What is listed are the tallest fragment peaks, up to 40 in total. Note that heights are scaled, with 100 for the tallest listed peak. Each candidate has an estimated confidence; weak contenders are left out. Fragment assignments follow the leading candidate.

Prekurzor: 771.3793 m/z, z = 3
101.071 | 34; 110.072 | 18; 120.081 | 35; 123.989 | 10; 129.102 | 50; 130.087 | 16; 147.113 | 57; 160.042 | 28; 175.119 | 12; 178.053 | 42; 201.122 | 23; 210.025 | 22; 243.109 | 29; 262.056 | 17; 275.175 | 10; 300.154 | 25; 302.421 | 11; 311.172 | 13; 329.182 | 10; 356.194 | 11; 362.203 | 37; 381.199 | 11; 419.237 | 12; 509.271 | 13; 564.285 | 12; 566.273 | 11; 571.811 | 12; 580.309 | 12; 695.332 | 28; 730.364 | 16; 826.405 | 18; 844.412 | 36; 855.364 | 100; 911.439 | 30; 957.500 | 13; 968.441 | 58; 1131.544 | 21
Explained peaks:
ion	m/z
y1	147.113
y3	275.175
y4	362.203
y5	509.271
y6	580.309
y7	695.332
y8	855.364
y9	968.441
b7	730.364
b8	844.412
b9	957.500
y1-H2O	129.102
y1-NH3	130.087
y2-NH3	201.122
b8-H2O	826.405
b11-H2O++	564.285
int. TLN-H2O	311.172
int. TLN	329.182
imm(Q)	101.071
imm(F)	120.081
Candidate: KDGNTTLNLTSAQLC(cam)DAFSGAK, high, 99%
Calculated mass: 2311.1114 Da | Precursor mass error: +2.0 ppm | Share of listed intensity explained: 65% | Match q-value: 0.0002 | Neutral mass: 2311.116 Da

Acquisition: enzyme=trypsin. The data come from Orbitrap Fusion. Fragment m/z values are singly charged equivalents where a charge could be assigned, and as recorded otherwise.